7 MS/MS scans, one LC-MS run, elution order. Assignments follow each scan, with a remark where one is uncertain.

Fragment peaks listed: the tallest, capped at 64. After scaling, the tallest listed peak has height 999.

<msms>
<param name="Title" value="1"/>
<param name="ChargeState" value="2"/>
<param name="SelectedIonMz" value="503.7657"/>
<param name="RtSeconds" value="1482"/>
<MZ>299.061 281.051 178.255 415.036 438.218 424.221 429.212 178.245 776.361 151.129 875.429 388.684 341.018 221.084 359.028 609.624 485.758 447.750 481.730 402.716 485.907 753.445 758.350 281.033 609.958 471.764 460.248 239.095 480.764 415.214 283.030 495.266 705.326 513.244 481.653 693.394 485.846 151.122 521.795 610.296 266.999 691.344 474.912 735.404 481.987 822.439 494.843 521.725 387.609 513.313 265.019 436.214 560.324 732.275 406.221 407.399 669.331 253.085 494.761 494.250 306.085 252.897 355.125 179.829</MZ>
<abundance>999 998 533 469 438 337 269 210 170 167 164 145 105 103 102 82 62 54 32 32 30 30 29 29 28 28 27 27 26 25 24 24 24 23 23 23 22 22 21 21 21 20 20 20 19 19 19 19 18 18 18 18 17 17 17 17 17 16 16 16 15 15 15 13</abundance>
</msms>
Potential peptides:
- SPSGTM[Oxidation]KAVL	0.90
Calculated mass: 1005.5165 Da; Mass error: +0.4 ppm; Taxon: Homo sapiens; Order taken from the database: G4-K7
Peak identities:
- b8^2+, 388.684
- y8-18^2+, 402.716
- b9-18^2+, 429.212
- b9^2+, 438.218
- y9^2+, 460.248
- prec-64^2+, 471.764
- prec-18^2+, 494.761
- b7, 705.326
- y7, 735.404
- b8-18, 758.350
- b8, 776.361
- y8, 822.439
- b9, 875.429

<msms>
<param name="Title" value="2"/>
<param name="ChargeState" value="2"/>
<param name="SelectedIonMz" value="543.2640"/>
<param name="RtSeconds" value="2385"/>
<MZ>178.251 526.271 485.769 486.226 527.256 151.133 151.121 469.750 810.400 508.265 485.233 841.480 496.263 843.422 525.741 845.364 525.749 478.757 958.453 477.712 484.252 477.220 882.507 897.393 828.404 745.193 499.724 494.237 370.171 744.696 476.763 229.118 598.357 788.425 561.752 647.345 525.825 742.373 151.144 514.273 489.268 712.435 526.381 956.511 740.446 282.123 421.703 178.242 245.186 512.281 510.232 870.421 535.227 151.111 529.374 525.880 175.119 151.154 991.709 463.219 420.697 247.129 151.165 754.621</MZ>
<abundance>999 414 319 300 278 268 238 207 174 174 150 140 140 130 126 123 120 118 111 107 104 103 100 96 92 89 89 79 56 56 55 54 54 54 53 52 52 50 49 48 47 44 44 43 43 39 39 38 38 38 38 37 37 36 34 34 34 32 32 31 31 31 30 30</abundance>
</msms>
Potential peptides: no peptide assigned

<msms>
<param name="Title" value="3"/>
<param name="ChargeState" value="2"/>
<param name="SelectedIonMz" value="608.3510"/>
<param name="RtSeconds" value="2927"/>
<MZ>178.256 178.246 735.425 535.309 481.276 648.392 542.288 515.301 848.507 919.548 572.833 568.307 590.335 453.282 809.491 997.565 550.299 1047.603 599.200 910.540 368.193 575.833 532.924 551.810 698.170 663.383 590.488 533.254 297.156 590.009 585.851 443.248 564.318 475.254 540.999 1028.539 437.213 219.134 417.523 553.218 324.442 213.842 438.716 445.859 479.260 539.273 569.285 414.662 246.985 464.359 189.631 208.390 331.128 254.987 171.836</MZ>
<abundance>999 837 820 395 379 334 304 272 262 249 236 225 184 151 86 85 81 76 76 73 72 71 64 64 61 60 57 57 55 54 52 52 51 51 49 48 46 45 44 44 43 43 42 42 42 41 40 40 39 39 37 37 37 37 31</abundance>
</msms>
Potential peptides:
- APQALSIKTSSL	0.99
Calculated mass: 1214.6871 Da; Mass error: +0.3 ppm; Taxon: Homo sapiens; Order taken from the database: S11-L12
Peak identities:
- y2, 219.134
- b3, 297.156
- b4, 368.193
- a5, 453.282
- b5, 481.276
- y10-18^2+, 515.301
- y5, 535.309
- b6-18, 550.299
- y11-17^2+, 564.318
- b6, 568.307
- y11^2+, 572.833
- y6, 648.392
- b7-18, 663.383
- y7, 735.425
- b8, 809.491
- y8, 848.507
- b9, 910.540
- y9, 919.548
- b10, 997.565
- y10, 1047.603

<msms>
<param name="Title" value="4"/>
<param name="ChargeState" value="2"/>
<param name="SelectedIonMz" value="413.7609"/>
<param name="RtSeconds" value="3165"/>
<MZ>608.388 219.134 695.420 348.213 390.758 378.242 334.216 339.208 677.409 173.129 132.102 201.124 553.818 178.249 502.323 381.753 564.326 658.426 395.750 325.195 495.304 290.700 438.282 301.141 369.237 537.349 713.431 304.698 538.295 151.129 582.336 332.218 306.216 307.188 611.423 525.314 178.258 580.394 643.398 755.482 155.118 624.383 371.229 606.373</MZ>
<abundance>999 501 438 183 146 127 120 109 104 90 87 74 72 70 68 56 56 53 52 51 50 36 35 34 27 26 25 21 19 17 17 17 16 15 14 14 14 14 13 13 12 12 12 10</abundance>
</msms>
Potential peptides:
- APRLGISL	0.95
Calculated mass: 825.5072 Da; Mass error: +0.0 ppm; Taxon: Homo sapiens; Order taken from the database: none
Peak identities:
- y1, 132.102
- y2-18, 201.124
- y2, 219.134
- b6^2+, 304.698
- b3-18, 307.188
- b3, 325.195
- y3, 332.218
- b7-18^2+, 339.208
- b7^2+, 348.213
- y7-18^2+, 369.237
- y4-18, 371.229
- y7^2+, 378.242
- b4, 438.282
- b5, 495.304
- y5, 502.323
- int(PRLGI), 537.349
- a6, 580.394
- b6, 608.388
- int(PRLGIS), 624.383
- y6, 658.426
- b7-18, 677.409
- b7, 695.420
- y7, 755.482

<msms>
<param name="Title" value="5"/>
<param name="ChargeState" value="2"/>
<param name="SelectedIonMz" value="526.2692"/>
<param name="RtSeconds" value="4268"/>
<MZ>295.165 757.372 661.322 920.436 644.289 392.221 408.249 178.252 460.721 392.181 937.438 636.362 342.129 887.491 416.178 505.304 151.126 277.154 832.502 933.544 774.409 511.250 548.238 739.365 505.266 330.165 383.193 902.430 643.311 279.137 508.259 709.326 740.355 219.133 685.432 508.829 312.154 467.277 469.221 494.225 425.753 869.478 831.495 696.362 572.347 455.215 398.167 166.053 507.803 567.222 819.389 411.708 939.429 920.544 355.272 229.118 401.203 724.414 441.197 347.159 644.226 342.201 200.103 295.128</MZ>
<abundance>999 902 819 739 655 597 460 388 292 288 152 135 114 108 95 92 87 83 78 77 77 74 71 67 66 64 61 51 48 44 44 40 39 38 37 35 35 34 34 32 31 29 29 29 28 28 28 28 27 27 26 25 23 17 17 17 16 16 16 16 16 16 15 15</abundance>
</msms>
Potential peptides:
- AQSELDIYL	0.99
Calculated mass: 1050.5233 Da; Mass error: +0.5 ppm; Taxon: Homo sapiens; Order taken from the database: A1-Q2, S3-E4, L5-D6
Peak identities:
- b2, 200.103
- int(LD), 229.118
- y2-18, 277.154
- y2, 295.165
- int(SEL-18), 312.154
- int(SEL), 330.165
- int(LDI), 342.201
- int(DIY), 392.181
- b4-18, 398.167
- y3, 408.249
- b4, 416.178
- y4-18, 505.266
- b5-18, 511.250
- y5, 636.362
- b6, 644.289
- b7-18, 739.365
- b7, 757.372
- b8-18, 902.430
- b8, 920.436

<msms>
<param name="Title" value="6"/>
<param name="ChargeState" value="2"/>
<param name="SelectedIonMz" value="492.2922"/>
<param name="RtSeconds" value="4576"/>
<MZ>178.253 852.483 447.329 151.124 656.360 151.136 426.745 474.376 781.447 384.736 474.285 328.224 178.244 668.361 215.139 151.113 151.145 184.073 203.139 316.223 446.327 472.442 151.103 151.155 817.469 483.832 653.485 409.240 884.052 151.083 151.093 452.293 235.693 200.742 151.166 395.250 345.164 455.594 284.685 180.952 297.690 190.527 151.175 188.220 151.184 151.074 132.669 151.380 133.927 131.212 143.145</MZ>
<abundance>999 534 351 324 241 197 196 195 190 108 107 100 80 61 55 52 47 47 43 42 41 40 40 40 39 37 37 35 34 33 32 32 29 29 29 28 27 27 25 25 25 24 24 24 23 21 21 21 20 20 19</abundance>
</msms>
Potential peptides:
- TLLPNEIAI	0.99
Calculated mass: 982.5699 Da; Mass error: -0.1 ppm; Taxon: Homo sapiens; Order taken from the database: T1-L2, P4-E6
Peak identities:
- y2, 203.139
- b2, 215.139
- y3, 316.223
- b3, 328.224
- y6, 656.360
- b6, 668.361
- b7, 781.447
- b8, 852.483

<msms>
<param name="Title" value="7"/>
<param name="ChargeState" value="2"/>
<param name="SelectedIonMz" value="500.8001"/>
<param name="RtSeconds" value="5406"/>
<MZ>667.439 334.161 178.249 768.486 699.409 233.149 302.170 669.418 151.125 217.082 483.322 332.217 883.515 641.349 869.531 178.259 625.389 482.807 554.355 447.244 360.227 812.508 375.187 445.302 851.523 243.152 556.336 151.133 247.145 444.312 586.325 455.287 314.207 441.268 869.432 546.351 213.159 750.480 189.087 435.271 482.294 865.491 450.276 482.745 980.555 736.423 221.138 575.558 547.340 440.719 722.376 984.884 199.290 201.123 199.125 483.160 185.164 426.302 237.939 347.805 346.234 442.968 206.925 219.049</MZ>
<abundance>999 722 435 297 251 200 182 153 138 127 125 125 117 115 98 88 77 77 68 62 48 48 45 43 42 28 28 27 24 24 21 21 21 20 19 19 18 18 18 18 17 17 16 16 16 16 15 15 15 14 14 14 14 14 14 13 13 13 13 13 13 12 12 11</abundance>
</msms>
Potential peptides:
- VLLDLISEV	0.95
Calculated mass: 999.5852 Da; Mass error: +0.4 ppm; Taxon: Homo sapiens; Order taken from the database: V1-L2, L3-D4, S7-E8
Peak identities:
- a2, 185.164
- b2, 213.159
- int(LIS), 314.207
- y3, 334.161
- b4, 441.268
- y4, 447.244
- b5, 554.355
- b6, 667.439
- b8, 883.515
Apparently also in the isolation window: VLIETLVTL/2 at m/z 500.82, with y2 233.149, y3 332.217, y4 445.302, b4 455.287, y5 546.351, b5 556.336, b6 669.418, b7 768.486, b8 869.531

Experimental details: The sample material stems from Homo sapiens. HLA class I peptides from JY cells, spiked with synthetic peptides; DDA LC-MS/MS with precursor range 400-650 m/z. Conditions of this sample: strain: JY cell line. Protease: none. The fragments were produced by CID.